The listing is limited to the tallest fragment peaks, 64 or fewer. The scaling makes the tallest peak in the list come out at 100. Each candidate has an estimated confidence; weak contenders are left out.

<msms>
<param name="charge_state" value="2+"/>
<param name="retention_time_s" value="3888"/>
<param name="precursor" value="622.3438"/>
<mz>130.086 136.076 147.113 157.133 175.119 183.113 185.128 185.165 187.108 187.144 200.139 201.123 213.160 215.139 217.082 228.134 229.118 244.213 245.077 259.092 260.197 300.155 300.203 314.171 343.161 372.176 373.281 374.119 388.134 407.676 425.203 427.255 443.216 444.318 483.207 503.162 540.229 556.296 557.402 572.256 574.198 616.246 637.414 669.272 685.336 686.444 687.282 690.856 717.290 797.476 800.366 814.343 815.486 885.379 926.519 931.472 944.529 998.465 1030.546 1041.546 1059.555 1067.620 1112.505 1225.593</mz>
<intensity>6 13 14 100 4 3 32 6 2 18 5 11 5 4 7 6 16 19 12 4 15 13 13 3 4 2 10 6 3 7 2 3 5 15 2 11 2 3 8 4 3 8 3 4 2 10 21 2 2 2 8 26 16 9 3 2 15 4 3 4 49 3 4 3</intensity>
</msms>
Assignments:
147.11  y1 +K
260.20  y2 +L
373.28  y3 +I
444.32  y4 +A
557.40  y5 +I
686.44  y6 +E
815.49  y7 +E
944.53  y8 +E
1059.56  y9 +D
185.13  b2 +AL
300.16  b3 +D
687.28  b6 +EEE
800.37  b7 +I
130.09  y1-NH3
797.48  y7-H2O
926.52  y8-H2O
1041.55  y9-H2O
540.23  b5-H2O
669.27  b6-H2O
157.13  a2
217.08  DE-CO internal
245.08  DE internal
259.09  EE internal
314.17  EIA internal
372.18  EEI internal
374.12  DEE internal
388.13  EEE internal
427.26  EIAI internal
443.22  EEIA internal
503.16  DEEE internal
Candidates:
1) ALDEEEIAILK, probability 0.99
Modifications: none | Molecular formula: C55H94N12O20 | Precursor mass error: +1.9 ppm | Intensity explained: 65% | Backbone bonds with an ion: 9 of 10 | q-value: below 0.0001 | Protein match: 26S protease regulatory subunit 7, putative (EHI_080890, B1N4Q6) | Position in protein: 11-21 | Precursor neutral mass: 1242.673 Da
Probable second peptide in the scan: VENLSVLNLAPGC(cam)HMGR (3+, m/z 622.98): y1 175.12, b2 229.12, b3 343.16, y6 717.29, y7 814.34, y8 885.38, y9 998.47, y10 1112.51, y11 1225.59

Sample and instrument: Origin (species): Entamoeba histolytica HM-1:IMSS. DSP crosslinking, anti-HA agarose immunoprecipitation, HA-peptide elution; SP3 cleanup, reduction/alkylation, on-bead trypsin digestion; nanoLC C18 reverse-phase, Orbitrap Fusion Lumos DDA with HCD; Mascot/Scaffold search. Proteolytic enzyme: trypsin. The instrument was Orbitrap Fusion Lumos.